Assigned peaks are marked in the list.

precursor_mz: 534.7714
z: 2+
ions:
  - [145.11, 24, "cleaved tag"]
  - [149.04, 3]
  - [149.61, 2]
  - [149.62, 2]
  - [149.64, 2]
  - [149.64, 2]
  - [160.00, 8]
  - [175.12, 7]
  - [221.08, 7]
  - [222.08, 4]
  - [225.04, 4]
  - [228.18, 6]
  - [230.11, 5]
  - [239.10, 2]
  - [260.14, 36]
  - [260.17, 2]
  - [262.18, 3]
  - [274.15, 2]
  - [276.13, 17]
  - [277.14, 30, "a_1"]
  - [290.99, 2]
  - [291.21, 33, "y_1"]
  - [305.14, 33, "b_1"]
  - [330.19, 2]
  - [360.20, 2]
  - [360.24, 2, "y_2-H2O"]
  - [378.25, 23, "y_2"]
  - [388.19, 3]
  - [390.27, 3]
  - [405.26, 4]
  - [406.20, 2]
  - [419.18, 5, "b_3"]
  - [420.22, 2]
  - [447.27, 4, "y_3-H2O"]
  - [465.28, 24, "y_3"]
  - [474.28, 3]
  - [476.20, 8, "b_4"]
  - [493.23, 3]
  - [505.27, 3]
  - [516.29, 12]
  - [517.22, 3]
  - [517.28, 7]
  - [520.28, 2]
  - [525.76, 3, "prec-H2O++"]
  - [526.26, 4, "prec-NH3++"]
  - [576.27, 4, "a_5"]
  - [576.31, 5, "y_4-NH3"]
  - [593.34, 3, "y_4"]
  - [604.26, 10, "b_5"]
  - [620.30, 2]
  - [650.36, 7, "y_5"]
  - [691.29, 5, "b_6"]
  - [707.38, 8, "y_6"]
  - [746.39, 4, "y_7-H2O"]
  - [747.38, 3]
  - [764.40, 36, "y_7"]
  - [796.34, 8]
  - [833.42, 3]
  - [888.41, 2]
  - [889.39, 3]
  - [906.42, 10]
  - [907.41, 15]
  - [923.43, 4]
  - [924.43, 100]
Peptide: [iTRAQ4plex]-C[Carbamidomethyl]GGGQSSK[iTRAQ4plex] - 0.99
PTMs: an iTRAQ 4-plex tag on the N-terminus, carbamidomethylation on C1 and an iTRAQ 4-plex tag on K8; Calculated mass: 1067.5273 Da; Precursor error: +0.9 ppm; Explained intensity: 47%; Bonds covered: 7 of 7; Protein: A-kinase anchor protein 4 (Akap4, Q60662); Residues the ladder does not order: none

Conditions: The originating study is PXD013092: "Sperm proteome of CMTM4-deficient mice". Origin (species): Mus musculus. Recorded for this sample: material: sperm; itraq mix: Cmtm4 knockout and wild type. Enzyme: trypsin. Mass spectrometer: Q Exactive.